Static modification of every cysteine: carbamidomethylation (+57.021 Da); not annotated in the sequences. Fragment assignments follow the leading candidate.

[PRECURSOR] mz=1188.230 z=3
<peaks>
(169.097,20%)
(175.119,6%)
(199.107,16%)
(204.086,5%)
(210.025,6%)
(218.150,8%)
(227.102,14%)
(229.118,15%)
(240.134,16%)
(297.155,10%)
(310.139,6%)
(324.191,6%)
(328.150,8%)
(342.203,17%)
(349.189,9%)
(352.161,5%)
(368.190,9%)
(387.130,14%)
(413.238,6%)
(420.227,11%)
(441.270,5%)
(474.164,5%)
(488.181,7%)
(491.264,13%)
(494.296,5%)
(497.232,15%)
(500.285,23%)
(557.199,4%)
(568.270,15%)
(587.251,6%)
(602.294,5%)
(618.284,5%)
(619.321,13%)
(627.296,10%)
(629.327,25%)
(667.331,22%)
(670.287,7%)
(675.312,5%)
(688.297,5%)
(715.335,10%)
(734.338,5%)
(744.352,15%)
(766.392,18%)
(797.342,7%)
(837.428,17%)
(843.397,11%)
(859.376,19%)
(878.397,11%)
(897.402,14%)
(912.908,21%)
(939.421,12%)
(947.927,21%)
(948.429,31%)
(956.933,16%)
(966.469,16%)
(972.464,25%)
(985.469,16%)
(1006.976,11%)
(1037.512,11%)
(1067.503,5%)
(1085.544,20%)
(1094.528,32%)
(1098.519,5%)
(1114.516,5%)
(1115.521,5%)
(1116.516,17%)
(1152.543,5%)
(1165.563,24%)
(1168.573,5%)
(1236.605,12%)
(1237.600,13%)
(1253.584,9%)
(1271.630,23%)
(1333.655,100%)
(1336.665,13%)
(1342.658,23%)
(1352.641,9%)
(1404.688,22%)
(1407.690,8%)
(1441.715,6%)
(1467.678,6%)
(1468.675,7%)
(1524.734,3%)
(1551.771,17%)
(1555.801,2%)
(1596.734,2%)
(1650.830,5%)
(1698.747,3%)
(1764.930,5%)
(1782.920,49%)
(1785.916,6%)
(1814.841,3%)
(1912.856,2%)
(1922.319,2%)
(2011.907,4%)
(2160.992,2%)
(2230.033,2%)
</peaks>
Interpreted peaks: 218.150 y2 +AK | 349.189 y3 +M | 420.227 y4 +A | 491.264 y5 +A | 619.321 y6 +Q | 766.392 y7 +F | 837.428 y8 +A | 966.469 y9 +E | 1037.512 y10 +A | 1094.528 y11 +G | 1165.563 y12 +A | 1236.605 y13 +A | 1333.655 y14 +P | 667.331 y14++ | 1404.688 y15 +A | 1551.771 y16 +F | 1650.830 y17 +V | 199.107 b2 +TP | 328.150 b3 +E | 488.181 b4 +C | 688.297 b6 +SL | 1116.516 b10 | 1253.584 b11 +H | 627.296 b11++ | 1352.641 b12 +V | 1467.678 b13 +D | 734.338 b13++ | 1912.856 b18 | 956.933 b18++ | 2011.907 b19 +V | 2230.033 b21 +FA | 1115.521 b21++ | 602.294 y6-NH3 | 1271.630 y26-H2O++ | 310.139 b3-H2O | 557.199 b5-H2O | 670.287 b6-H2O | 1098.519 b10-H2O | 618.284 b11-H2O++ | 947.927 b18-H2O++ | 169.097 int. AP | 227.102 int. PE | 229.118 int. EV | 240.134 int. APA | 297.155 int. PAAG | 324.191 int. EVI-H2O | 342.203 int. EVI | 352.161 int. HVD | 368.190 int. PAAGA | 387.130 int. PEC | 474.164 int. PECS | 497.232 int. PAAGAE | 587.251 int. PECSL | 948.429 b18-H2O++ M+1 | 1237.600 y13 M+1 | 1468.675 b13 M+1
Ranking:
1. TPECSLSEVIHVDTEGSAVFAPAAGAEAFQAAMAK (99%)
Elemental formula: C154H240N40O53S2
Calculated monoisotopic mass: 3561.6756 Da
Matched intensity: 63%
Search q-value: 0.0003
Protein match: Apolipoprotein B-100 (LOC106571178, A0A1S3M854)
Precursor neutral mass: 3561.668 Da

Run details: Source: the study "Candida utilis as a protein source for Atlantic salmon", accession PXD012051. The sample analysed here came from Salmo salar. Sample conditions: material: blood plasma. The digesting enzyme was trypsin. Acquisition instrument: Q Exactive.